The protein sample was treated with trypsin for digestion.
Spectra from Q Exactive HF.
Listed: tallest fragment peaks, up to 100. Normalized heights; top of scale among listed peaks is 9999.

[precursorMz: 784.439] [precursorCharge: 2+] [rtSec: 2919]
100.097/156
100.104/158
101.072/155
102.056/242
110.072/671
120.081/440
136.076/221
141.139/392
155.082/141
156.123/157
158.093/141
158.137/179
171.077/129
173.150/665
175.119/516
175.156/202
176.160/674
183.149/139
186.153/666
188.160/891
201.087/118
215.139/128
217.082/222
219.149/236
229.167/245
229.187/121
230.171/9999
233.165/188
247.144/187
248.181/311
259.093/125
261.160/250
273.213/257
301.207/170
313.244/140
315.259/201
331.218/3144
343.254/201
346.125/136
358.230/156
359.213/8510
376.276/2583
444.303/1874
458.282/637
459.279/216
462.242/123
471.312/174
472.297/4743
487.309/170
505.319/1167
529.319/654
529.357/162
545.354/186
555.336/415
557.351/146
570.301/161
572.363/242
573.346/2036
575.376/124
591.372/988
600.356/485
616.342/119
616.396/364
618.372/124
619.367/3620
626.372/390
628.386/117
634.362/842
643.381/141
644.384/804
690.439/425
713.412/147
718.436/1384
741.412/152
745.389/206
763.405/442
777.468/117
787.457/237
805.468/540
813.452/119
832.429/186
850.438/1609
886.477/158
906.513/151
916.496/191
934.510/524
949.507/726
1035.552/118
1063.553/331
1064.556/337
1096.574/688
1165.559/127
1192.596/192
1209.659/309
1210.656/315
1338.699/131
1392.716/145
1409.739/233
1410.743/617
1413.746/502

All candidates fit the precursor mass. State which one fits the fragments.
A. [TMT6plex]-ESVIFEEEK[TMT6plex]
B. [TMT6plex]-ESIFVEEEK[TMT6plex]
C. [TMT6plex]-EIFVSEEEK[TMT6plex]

C; [TMT6plex]-EIFVSEEEK[TMT6plex]. Matched b and y fragment ions: 10 for A, 10 for B and 16 for C.

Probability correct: 99%
Fragment matches:
tag ion: 230.171
b1: 359.213
b2: 472.297
b3: 619.367
a1: 331.218
y1: 376.276
a2: 444.303
y5: 850.438
b4: 718.436
y2: 505.319
a3: 591.372
y3: 634.362
y6: 949.507
y7: 1096.574
b5: 805.468
b6: 934.510
y4: 763.405
immonium F: 120.081
a4: 690.439
b7 M+1: 1064.556
b7: 1063.553
y8 M+1: 1210.656
y8: 1209.659
internal IF: 261.160
immonium E: 102.056
b5-H2O: 787.457
internal FV-CO: 219.149
internal SE: 217.082
y4-H2O: 745.389
b8: 1192.596
b6-H2O: 916.496
internal IF-CO: 233.165
internal FV: 247.144
y5-H2O: 832.429
y2-H2O: 487.309
a6: 906.513
internal SEE: 346.125
internal EE: 259.093
a7: 1035.552
a5: 777.468